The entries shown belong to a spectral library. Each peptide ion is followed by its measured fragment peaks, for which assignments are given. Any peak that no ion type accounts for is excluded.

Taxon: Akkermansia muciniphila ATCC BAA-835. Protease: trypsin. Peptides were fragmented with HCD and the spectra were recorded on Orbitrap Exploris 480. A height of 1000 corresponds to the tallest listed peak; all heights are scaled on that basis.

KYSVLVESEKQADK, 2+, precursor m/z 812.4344
* 101.107	81 (a1+)
* 129.102	1000 (y1-H2O+)
* 136.075	66 (imm. Y)
* 147.113	121 (y1+)
* 262.139	188 (y2+)
* 264.172	61 (a2+)
* 274.156	82 (b2-H2O+)
* 275.139	63 (b2-NH3+)
* 292.165	203 (b2+)
* 300.192	66 (int(SVL))
* 333.178	187 (y3+)
* 379.198	145 (b3+)
* 443.226	116 (y4-H2O+)
* 444.211	70 (y4-NH3+)
* 450.271	167 (a4+)
* 461.238	217 (y4+)
* 478.267	250 (b4+)
* 563.356	161 (a5+)
* 573.335	61 (b5-H2O+)
* 589.333	203 (y5+)
* 591.350	288 (b5+)
* 662.425	76 (a6+)
* 666.853	182 (y12++)
* 667.356	224 (y12++ 13C)
* 690.420	273 (b6+)
* 718.370	79 (y6+)
* 739.380	271 (b13++)
* 748.385	231 (y13++)
* 748.889	300 (y13++ 13C)
* 803.429	311 (precursor-H2O++)
* 803.927	571 (precursor-NH3++)
* 805.405	332 (y7+)
* 819.460	150 (b7+)
* 916.440	84 (y8-H2O+)
* 934.448	636 (y8+)
* 1033.516	766 (y9+)
* 1146.598	725 (y10+)
* 1245.670	190 (y11+)
* 1291.686	68 (b11+)
* 1292.691	72 (b11+ 13C)
* 1332.706	473 (y12+)
* 1362.720	70 (b12+)
* 1363.730	88 (b12+ 13C)
* 1495.775	158 (y13+)
* 1496.766	227 (y13+ 13C)
Assignment confidence: very high, 99%

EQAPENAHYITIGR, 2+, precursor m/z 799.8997
* 102.055	31 (a1+)
* 110.072	24 (imm. H)
* 175.119	48 (y1+)
* 199.107	18 (int(PE-CO))
* 227.103	39 (int(PE))
* 232.140	114 (y2+)
* 240.098	240 (b2-H2O+)
* 241.079	30 (b2-NH3+)
* 258.108	211 (b2+)
* 298.140	18 (int(APE))
* 311.135	138 (b3-H2O+)
* 329.146	83 (b3+)
* 341.146	72 (int(PEN))
* 345.224	49 (y3+)
* 412.183	54 (int(APEN))
* 430.246	27 (y7++)
* 446.272	235 (y4+)
* 522.781	68 (y9++)
* 549.244	32 (int(PENAH))
* 559.356	165 (y5+)
* 587.305	43 (y10++)
* 626.823	21 (y11-H2O++)
* 627.321	63 (y11-NH3++)
* 635.830	1000 (y11++)
* 662.344	25 (y12-H2O++)
* 662.839	41 (y12-NH3++)
* 671.349	429 (y12++)
* 712.306	32 (int(PENAHY))
* 726.372	27 (y13-H2O++)
* 726.866	57 (y13-NH3++)
* 735.375	24 (y13++)
* 740.323	28 (b7+)
* 790.895	501 (precursor-H2O++)
* 877.374	34 (b8+)
* 930.517	151 (y8+)
* 1022.440	23 (b9-H2O+)
* 1040.443	45 (b9+)
* 1044.559	128 (y9+)
* 1135.527	26 (b10-H2O+)
* 1153.524	36 (b10+)
* 1173.606	77 (y10+)
* 1253.624	38 (y11-NH3+)
* 1270.654	582 (y11+)
* 1341.693	184 (y12+)
Assignment confidence: very high, 99%

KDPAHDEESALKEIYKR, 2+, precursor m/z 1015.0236
* 110.072	28 (imm. H)
* 175.119	87 (y1+)
* 244.130	14 (b2+)
* 303.215	14 (y2+)
* 306.156	13 (int(PAH))
* 412.219	37 (b4+)
* 421.184	29 (int(DPAH))
* 466.280	23 (y3+)
* 549.279	59 (b5+)
* 579.363	36 (y4+)
* 664.305	63 (b6+)
* 679.268	12 (int(PAHDEE))
* 708.401	30 (y5+)
* 793.353	23 (b7+)
* 809.416	84 (y13++)
* 836.494	32 (y6+)
* 844.935	19 (y14++)
* 845.440	25 (y14++ 13C)
* 884.450	35 (y15-H2O++)
* 884.954	47 (y15-NH3++)
* 893.463	772 (y15++)
* 893.961	1000 (y15++ 13C)
* 922.399	26 (b8+)
* 942.465	21 (y16-NH3++)
* 949.585	18 (y7+)
* 950.975	85 (y16++)
* 1006.021	66 (precursor-H2O++)
* 1006.515	142 (precursor-NH3++)
* 1020.623	15 (y8+)
* 1107.646	39 (y9+)
* 1193.549	12 (b11+)
* 1236.691	40 (y10+)
* 1347.723	32 (y11-H2O+)
* 1365.744	64 (y11+)
* 1480.769	64 (y12+)
* 1617.844	26 (y13+)
Assignment confidence: very high, 99%

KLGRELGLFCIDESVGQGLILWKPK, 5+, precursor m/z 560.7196
* 102.055	359 (imm. E)
* 120.081	409 (imm. F)
* 129.102	684 (y1-H2O+)
* 159.113	267 (int(SV-CO))
* 186.087	181 (int(GQ))
* 187.108	103 (int(SV))
* 217.082	106 (int(ES))
* 243.109	166 (int(GQG))
* 244.165	474 (y2+)
* 245.078	231 (int(DE))
* 300.170	101 (int(LW))
* 315.182	113 (int(WK))
* 372.261	306 (y3+)
* 434.276	303 (b8++)
* 477.812	181 (y8++)
* 507.809	504 (b9++)
* 533.325	101 (y9-NH3++)
* 541.842	125 (y9++)
* 558.341	377 (y4+)
* 570.351	1000 (y10++)
* 615.855	409 (b11++)
* 619.885	307 (y11++)
* 663.401	470 (y12++)
* 673.369	998 (b12++)
* 737.891	266 (b13++)
* 772.402	340 (b14-H2O++)
* 781.407	204 (b14++)
* 784.511	413 (y6+)
* 954.615	366 (y8+)
* 1139.696	192 (y10+)
Assignment confidence: very high, 99%

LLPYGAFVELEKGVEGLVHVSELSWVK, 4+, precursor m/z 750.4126
* 110.071	274 (imm. H)
* 120.081	65 (imm. F)
* 129.102	241 (y1-H2O+)
* 130.086	96 (y1-NH3+)
* 136.076	86 (imm. Y)
* 147.113	236 (y1+)
* 159.092	188 (imm. W)
* 199.180	1000 (a2+)
* 227.175	408 (b2+)
* 233.128	742 (int(PY-CO))
* 246.181	115 (y2+)
* 261.123	285 (int(PY))
* 318.144	165 (int(PYG))
* 389.183	188 (int(PYGA))
* 536.251	180 (int(PYGAF))
* 542.793	338 (y9++)
* 592.324	76 (y10++)
* 632.371	72 (y5+)
* 635.320	159 (int(PYGAFV))
* 677.379	74 (y12++)
* 741.896	76 (y13++)
* 746.412	77 (y20+++)
* 761.422	71 (y6+)
* 795.431	153 (y21+++)
* 819.948	237 (y15++)
* 838.129	504 (y23+++)
* 848.452	501 (y7+)
* 883.992	151 (y16++)
* 892.476	356 (y24+++)
* 892.811	709 (y24+++ 13C)
* 924.828	458 (y25+++)
* 925.163	948 (y25+++ 13C)
* 947.521	327 (y8+)
* 1005.060	83 (y18++)
* 1069.584	195 (y19++)
* 1084.578	252 (y9+)
* 1119.117	121 (y20++)
* 1183.641	89 (y10+)
* 1192.635	95 (y21++)
* 1256.670	136 (y23++)
Assignment confidence: very high, 99%